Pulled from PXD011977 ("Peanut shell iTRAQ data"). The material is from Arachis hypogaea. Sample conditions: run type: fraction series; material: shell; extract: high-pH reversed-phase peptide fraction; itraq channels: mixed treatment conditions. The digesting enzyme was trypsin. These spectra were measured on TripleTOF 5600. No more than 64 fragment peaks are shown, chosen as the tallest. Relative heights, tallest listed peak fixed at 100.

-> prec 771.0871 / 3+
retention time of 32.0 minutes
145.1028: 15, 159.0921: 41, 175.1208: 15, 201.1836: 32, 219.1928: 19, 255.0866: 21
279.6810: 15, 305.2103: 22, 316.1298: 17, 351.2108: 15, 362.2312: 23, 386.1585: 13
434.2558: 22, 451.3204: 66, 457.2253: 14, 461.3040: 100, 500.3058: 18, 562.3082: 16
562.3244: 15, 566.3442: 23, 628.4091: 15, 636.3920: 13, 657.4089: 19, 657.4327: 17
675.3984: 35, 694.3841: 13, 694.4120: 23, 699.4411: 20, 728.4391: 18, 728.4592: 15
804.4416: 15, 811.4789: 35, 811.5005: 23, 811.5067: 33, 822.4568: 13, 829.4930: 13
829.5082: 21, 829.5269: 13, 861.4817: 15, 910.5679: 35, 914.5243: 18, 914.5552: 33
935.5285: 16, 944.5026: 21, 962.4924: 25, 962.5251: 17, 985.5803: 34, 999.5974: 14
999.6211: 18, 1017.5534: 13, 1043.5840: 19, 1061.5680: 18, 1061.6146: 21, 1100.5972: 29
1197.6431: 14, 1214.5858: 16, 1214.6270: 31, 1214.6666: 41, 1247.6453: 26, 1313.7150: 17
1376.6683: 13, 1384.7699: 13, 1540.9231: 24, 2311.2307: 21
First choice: [iTRAQ8plex]-EQIGETVWELQQDK[iTRAQ8plex] (secure, 98%)
Elemental formula: C88[13C]14H163N25[15N]2O33
Mass error: +3.4 ppm
Intensity explained: 29%
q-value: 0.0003
Residues whose order the peaks leave open: G4-T6
Explained peaks:
145.1028: 15 (?), 159.0921: 41 (Imm-W), 175.1208: 15 (?), 201.1836: 32 (?), 219.1928: 19 (?), 255.0866: 21 (?)
279.6810: 15 (?), 305.2103: 22 (cleaved tag), 316.1298: 17 (?), 351.2108: 15 (?), 362.2312: 23 (?), 386.1585: 13 (?)
434.2558: 22 (b1), 451.3204: 66 (y1), 457.2253: 14 (?), 461.3040: 100 (?), 500.3058: 18 (?), 562.3082: 16 (b2)
562.3244: 15 (?), 566.3442: 23 (y2), 628.4091: 15 (?), 636.3920: 13 (?), 657.4089: 19 (?), 657.4327: 17 (?)
675.3984: 35 (b3), 694.3841: 13 (?), 694.4120: 23 (y3), 699.4411: 20 (?), 728.4391: 18 (?), 728.4592: 15 (?)
804.4416: 15 (y4-H2O), 811.4789: 35 (?), 811.5005: 23 (?), 811.5067: 33 (?), 822.4568: 13 (y4), 829.4930: 13 (?)
829.5082: 21 (?), 829.5269: 13 (?), 861.4817: 15 (?), 910.5679: 35 (?), 914.5243: 18 (?), 914.5552: 33 (?)
935.5285: 16 (y5), 944.5026: 21 (b6-H2O), 962.4924: 25 (?), 962.5251: 17 (b6), 985.5803: 34 (?), 999.5974: 14 (?)
999.6211: 18 (?), 1017.5534: 13 (?), 1043.5840: 19 (b7-H2O), 1061.5680: 18 (b7), 1061.6146: 21 (?), 1100.5972: 29 (?)
1197.6431: 14 (?), 1214.5858: 16 (?), 1214.6270: 31 (?), 1214.6666: 41 (?), 1247.6453: 26 (b8), 1313.7150: 17 (?)
1376.6683: 13 (?), 1384.7699: 13 (?), 1540.9231: 24 (?), 2311.2307: 21 (parent)